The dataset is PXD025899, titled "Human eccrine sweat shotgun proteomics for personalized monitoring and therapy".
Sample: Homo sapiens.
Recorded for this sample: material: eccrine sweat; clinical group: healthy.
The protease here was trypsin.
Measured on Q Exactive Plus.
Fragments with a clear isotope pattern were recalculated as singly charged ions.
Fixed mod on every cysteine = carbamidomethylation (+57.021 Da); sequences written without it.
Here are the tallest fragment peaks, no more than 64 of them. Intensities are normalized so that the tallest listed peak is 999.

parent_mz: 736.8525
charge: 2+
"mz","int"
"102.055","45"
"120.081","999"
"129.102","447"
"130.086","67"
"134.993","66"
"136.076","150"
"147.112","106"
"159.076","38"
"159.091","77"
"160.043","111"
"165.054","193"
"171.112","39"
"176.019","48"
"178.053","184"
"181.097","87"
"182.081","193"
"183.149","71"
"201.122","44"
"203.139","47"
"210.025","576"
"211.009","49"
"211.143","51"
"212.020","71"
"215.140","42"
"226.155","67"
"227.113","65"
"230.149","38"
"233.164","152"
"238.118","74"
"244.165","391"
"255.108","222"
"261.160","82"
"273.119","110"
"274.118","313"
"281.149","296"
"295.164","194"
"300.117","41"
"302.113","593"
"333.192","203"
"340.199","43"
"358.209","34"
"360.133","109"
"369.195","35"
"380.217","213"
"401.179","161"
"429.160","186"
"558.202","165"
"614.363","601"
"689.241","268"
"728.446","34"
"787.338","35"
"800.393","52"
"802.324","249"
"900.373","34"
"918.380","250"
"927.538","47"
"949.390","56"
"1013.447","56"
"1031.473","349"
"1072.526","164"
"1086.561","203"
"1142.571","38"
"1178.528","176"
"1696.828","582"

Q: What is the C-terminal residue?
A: Tyrosine, written Y.

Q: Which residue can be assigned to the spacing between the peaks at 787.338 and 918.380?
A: They sit 131.042 apart, and that matches methionine (M) (residue mass 131.040).

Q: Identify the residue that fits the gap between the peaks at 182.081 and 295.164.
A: gap=113.083; residue=leucine or isoleucine (L/I); residue mass=113.084

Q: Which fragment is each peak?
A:
imm(F): 120.081
b9+: 1031.473
int. PSDEEM: 689.241
b8+: 918.380
y2+: 295.164
y1+: 182.081
int. PSDE: 429.160
b10+: 1178.528
int. PSDEE: 558.202
imm(Y): 136.076
b9-H2O+: 1013.447
imm(E): 102.055
int. PSD: 300.117
b2+: 230.149
b7+: 787.338
b8-H2O+: 900.373

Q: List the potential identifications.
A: TKPSDEEMLFIY, almost certain

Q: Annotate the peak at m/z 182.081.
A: mz=182.081; ion=y1+; description=the last residue (Y), charge 1+